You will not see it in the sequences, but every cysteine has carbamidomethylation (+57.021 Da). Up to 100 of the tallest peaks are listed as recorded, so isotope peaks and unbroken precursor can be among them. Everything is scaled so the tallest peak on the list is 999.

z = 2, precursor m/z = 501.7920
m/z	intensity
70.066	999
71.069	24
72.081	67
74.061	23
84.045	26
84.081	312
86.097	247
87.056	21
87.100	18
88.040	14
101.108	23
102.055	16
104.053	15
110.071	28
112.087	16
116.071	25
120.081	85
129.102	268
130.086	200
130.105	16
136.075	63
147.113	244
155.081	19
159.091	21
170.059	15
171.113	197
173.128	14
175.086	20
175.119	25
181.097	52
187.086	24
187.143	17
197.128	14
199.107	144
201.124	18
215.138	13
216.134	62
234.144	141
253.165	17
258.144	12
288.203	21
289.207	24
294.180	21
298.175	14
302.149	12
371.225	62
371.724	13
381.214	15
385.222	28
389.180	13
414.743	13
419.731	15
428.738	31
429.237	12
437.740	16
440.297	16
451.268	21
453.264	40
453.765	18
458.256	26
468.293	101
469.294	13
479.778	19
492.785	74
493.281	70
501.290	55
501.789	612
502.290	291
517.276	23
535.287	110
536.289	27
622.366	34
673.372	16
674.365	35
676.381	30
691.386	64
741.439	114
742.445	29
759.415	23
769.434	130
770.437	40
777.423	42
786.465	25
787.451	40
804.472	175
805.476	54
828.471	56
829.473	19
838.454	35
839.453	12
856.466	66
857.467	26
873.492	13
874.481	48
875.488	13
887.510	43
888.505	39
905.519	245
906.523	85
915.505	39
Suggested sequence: PTIRPGFSK
Match confidence: 99%
Mods: none; Elemental formula: C46H75N13O12; Monoisotopic mass: 1001.5658 Da; Bond coverage: 7 of 8; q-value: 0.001; Organism: Segatella baroniae; Measured neutral mass: 1001.569 Da; Cleavage: one end was not made by the enzyme
Marked peaks: 70.07 = imm. P | 501.79 = parent^2 | 84.08 = imm. K-17 | 502.29 = parent^2+i | 129.10 = y1-18 | 86.10 = imm. L/I | 905.52 = y8 | 147.11 = y1 | 130.09 = y1-17 | 171.11 = a2 | 804.47 = y7 | 199.11 = b2 | 234.14 = y2 | 769.43 = b7 | 741.44 = a7 | 535.29 = y5 | 468.29 = b4 | 906.52 = y8+i | 120.08 = imm. F | 492.79 = parent-18^2 | 856.47 = b8 | 691.39 = y6 | 216.13 = y2-18 | 828.47 = a8 | 805.48 = y7+i | 181.10 = b2-18 | 887.51 = y8-18 | 453.26 = y8^2 | 770.44 = b7+i | 787.45 = y7-17 | 674.37 = y6-17 | 838.45 = b8-18 | 622.37 = b6 | 428.74 = b8^2 | 742.45 = a7+i | 385.22 = b7^2 | 536.29 = y5+i | 857.47 = b8+i | 786.47 = y7-18 | 71.07 = imm. P+i | 517.28 = y5-18 | 101.11 = imm. K | 74.06 = imm. T | 294.18 = b3-18 | 451.27 = b4-17 | 829.47 = a8+i | 155.08 = internal PG | 453.77 = y8^2+i | 87.10 = imm. L/I+i | 187.14 = internal TI-28 | 673.37 = y6-18 | 440.30 = a4 | 130.11 = y1-18+i | 112.09 = imm. R-17 | 419.73 = b8-18^2 | 381.21 = y3 | 197.13 = internal TI-18 | 469.29 = b4+i | 389.18 = internal PGFS | 215.14 = internal TI | 302.15 = internal PGF | 429.24 = b8^2+i | 839.45 = b8-18+i

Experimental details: The sample under study is from Segatella baroniae B14. Protease: trypsin. Instrument: Q Exactive HF (fragmentation by HCD).